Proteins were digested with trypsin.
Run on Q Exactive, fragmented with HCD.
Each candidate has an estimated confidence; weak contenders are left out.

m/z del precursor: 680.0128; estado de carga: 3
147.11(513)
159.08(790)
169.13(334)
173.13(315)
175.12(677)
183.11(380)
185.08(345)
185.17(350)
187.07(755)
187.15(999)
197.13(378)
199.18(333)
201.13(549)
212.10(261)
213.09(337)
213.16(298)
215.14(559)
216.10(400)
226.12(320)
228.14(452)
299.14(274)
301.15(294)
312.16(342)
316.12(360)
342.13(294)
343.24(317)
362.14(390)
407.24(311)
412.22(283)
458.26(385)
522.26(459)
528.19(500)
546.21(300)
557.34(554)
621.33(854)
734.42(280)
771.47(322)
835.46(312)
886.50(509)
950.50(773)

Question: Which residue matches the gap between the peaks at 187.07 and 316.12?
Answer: Peak-to-peak difference 129.05; matches glutamate (E), residue mass 129.04.

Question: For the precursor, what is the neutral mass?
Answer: 2037.017 Da, the result of (m/z minus 1.00728) times 3.

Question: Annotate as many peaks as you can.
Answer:
147.11: y1
159.08: a2
187.07: b2
316.12: b3
343.24: y3-64
362.14: int. VDM[Oxidation]
407.24: y3
458.26: y4-64
522.26: y4
528.19: b5-18
546.21: b5
557.34: y5-64
621.33: y5
734.42: y6
771.47: y7-64
835.46: y7
886.50: y8-64
950.50: y8

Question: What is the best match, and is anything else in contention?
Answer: DAEETISQTIDTIVDM[Oxidation]IK
Chance of being right: 0.99
Next best: nothing close

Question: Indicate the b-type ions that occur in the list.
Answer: b2, b3 and b5.

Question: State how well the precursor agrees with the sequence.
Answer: Referenced to the computed m/z of 680.0014, the error is +16.8 ppm.

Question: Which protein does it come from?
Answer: Collagen alpha-1(VI) chain (Col6a1, D3ZUL3, Rattus norvegicus), residues 231 to 248.